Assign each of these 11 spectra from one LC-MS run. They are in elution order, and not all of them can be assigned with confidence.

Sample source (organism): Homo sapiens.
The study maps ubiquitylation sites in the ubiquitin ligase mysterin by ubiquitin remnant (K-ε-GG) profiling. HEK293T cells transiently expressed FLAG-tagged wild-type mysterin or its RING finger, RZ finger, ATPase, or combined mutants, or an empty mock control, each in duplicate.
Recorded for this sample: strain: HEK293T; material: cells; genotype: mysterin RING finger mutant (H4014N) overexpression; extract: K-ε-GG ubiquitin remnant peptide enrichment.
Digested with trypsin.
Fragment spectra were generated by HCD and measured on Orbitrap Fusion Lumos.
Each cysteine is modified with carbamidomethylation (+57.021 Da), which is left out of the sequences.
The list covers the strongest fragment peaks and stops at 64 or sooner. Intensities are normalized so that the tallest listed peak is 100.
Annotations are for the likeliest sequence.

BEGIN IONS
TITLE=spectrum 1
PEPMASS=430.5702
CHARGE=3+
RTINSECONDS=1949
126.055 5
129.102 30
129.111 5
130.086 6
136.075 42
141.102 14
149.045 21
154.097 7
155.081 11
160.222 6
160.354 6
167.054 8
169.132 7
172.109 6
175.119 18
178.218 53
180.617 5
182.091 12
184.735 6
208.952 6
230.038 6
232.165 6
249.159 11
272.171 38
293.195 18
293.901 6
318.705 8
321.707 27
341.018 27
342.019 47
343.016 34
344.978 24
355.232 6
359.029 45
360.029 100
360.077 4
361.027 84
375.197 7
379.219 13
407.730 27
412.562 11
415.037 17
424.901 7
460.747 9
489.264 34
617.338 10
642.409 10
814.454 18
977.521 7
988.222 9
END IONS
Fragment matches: y1 (175.12); y2 (272.17); y4 (642.41); y4(2+) (321.71); y5(2+) (379.22); y6 (814.45); y6(2+) (407.73); y7 (977.52); y7(2+) (489.26); b2-H2O (182.09); a2 (172.11); p-NH3(3+) (424.90); Imm-Y (136.08)
Interpretation: QALYGDK(gg)KPR
Certainty: likely, 70%
Alternatives: QALYGDKK(gg)PR (unlikely, 30%)
The peaks do not settle the modification site.
Source protein: Regulation of nuclear pre-mRNA domain-containing protein 1A (RPRD1A, Q96P16)

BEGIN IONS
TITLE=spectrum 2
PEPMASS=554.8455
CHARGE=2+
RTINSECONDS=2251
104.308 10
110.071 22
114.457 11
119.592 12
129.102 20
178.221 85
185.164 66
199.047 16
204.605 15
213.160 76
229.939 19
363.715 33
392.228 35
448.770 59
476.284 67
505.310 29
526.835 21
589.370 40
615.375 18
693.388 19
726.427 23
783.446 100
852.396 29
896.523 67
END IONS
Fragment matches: y3 (476.28); y4 (589.37); y5 (726.43); y5(2+) (363.72); y6 (783.45); y6(2+) (392.23); y7 (896.52); y7(2+) (448.77); y8(2+) (505.31); b2 (213.16); y1-H2O (129.10); a2 (185.16); Imm-H (110.07)
Interpretation: VLIGHISK(gg)K
Certainty: likely, 70%
Alternatives: VLIGHISKK(gg) (unlikely, 25%)
The peaks do not settle the modification site.
Source protein: General transcription factor 3C polypeptide 4 (GTF3C4, Q9UKN8)

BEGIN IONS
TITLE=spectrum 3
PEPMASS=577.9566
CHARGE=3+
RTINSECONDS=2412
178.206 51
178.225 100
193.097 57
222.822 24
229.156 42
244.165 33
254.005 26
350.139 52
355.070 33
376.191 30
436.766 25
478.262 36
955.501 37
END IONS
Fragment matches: y2 (244.17); y8 (955.50); y8(2+) (478.26); b3 (350.14); a2 (193.10)
Interpretation: GYEK(gg)GQPDEELKPK
Certainty: possible, 60%

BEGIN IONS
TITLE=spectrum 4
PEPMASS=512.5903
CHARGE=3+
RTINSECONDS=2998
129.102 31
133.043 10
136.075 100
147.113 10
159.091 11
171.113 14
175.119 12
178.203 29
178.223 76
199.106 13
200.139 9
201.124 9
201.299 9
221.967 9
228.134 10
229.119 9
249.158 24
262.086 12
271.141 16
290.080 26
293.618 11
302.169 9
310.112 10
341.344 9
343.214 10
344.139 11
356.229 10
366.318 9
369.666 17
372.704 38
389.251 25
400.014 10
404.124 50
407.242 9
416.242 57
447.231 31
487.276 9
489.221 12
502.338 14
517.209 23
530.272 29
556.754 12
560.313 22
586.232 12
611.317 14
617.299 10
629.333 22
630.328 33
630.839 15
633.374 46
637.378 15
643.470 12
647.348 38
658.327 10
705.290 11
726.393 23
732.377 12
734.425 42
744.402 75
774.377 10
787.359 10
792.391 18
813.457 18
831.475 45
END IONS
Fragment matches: y1 (147.11); y2 (389.25); y3 (502.34); y4 (633.37); y5 (734.43); y6 (831.48); y6(2+) (416.24); b2 (290.08); b3 (404.12); b4 (517.21); b6 (705.29); y1-H2O (129.10); y6-H2O (813.46); y6-H2O(2+) (407.24); b5-H2O (586.23); a1 (133.04); a2 (262.09); internal LST (302.17)
Interpretation: CENLSTPTMLK(gg)K
Certainty: confident, 98%
Modified residues: a diglycine remnant of ubiquitin on K11; Cleavages seen: 9 of 11; Source protein: Huntingtin (HTT, P42858)

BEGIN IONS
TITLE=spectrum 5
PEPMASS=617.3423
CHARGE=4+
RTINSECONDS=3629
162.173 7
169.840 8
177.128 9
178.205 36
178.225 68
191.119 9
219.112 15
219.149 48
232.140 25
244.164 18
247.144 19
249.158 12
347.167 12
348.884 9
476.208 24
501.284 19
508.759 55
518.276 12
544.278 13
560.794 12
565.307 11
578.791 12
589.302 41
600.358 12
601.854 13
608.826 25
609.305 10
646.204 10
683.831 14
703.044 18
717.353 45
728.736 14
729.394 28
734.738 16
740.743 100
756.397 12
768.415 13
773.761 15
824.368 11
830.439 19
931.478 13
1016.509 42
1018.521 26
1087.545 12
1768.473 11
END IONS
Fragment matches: y4 (501.28); y5 (600.36); y6 (729.39); y7 (830.44); y8 (931.48); y9 (1018.52); y17(3+) (703.04); y18(3+) (740.74); y19(3+) (773.76); b2 (247.14); a2 (219.15)
Interpretation: FVIK(gg)RPELLTHSTTEVTQPR
Certainty: probable, 90%
Modified residues: a diglycine remnant of ubiquitin on K4; Cleavages seen: 9 of 19; Source protein: General transcription factor II-I (GTF2I, P78347)

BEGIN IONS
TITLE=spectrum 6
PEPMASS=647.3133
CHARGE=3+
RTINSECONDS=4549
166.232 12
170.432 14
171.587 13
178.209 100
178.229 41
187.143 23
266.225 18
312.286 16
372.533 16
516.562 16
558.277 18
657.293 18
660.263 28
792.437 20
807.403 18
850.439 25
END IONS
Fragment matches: y6 (807.40); b6 (660.26)
Interpretation: CGEEIAVQFVDM(ox)VK(gg)GK
Certainty: possible, 50%
Alternatives: CGEEIAVQFVDM(ox)VKGK(gg) (unlikely, 10%)
The peaks do not settle the modification site.

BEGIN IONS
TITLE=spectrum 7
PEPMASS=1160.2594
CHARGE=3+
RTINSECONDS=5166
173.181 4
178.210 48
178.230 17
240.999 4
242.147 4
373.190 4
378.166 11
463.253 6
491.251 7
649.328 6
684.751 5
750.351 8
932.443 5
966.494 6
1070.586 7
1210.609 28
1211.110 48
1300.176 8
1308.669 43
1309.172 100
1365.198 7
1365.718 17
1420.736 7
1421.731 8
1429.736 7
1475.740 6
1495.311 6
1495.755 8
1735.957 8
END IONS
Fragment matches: y6 (966.49); y19(2+) (1210.61); y21(2+) (1308.67); y22(2+) (1365.20); b3 (378.17); b4 (491.25); b6 (750.35); y21-NH3(2+) (1300.18); y23-NH3(2+) (1420.74); a4 (463.25); internal IMQ (373.19); y19(2+) M+1 (1211.11); y21(2+) M+1 (1309.17)
Interpretation: VDYIMQLPVPMDAALNKEELLEYEEKK(gg)R
Certainty: unlikely, 25%
Alternatives: VDYIMQLPVPMDAALNKEELLEYEEK(gg)KR (unlikely, 25%); VDYIMQLPVPMDAALNK(gg)EELLEYEEKKR (unlikely, 5%)
The peaks do not settle the modification site.

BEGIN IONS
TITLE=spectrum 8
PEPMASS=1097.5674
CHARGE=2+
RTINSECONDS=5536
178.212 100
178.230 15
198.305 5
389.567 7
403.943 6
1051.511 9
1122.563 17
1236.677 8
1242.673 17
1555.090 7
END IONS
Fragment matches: y9 (1051.51); y10 (1122.56); b10 (1242.67)
Interpretation: IMTEK(gg)ELLAVACEQFLGK
Certainty: possible, 60%

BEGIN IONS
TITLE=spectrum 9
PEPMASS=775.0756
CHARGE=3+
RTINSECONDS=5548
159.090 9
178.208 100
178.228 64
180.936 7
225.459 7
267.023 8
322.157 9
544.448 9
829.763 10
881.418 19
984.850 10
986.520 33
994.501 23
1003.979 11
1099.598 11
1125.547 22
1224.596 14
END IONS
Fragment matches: y8 (986.52); y9 (1099.60); b7 (881.42); b8 (994.50); b9 (1125.55); b10 (1224.60)
Interpretation: FRIDFSDIMVLGDINTK(gg)PK
Certainty: probable, 85%
Modified residues: a diglycine remnant of ubiquitin on K17; Cleavages seen: 5 of 18; Source protein: Solute carrier family 12 member 2 (SLC12A2, P55011)

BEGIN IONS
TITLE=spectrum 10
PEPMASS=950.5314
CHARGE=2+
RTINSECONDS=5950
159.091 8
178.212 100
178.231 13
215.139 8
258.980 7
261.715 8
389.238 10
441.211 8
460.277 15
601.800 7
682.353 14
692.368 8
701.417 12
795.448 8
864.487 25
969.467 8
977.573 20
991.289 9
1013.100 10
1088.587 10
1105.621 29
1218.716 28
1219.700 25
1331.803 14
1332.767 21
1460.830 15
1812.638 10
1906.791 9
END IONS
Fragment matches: y3 (389.24); y4 (460.28); y6 (701.42); y7 (864.49); y8 (977.57); y9 (1105.62); y10 (1218.72); y11 (1331.80); b3 (441.21); b5 (682.35); b6 (795.45); y9-NH3 (1088.59)
Interpretation: (pyro)-QSK(gg)QLLQLYLQALEK
Certainty: confident, 99%
Modified residues: cyclisation to pyroglutamate on the N-terminus and a diglycine remnant of ubiquitin on K3; Cleavages seen: 9 of 14; Source protein: DNA fragmentation factor subunit alpha (DFFA, O00273)

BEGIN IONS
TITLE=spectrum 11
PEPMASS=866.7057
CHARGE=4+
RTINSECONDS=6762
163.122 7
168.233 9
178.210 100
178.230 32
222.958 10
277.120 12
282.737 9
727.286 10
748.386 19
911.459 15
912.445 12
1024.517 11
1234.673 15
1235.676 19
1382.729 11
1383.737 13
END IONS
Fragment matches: y6 (748.39); y7 (911.46); y8 (1024.52); y10 (1234.67); b14 (1382.73); y10 M+1 (1235.68); b14 M+1 (1383.74)
Interpretation: FDSVGGLSNHIAALK(gg)EMVVFPLLYPEVFEK
Certainty: possible, 60%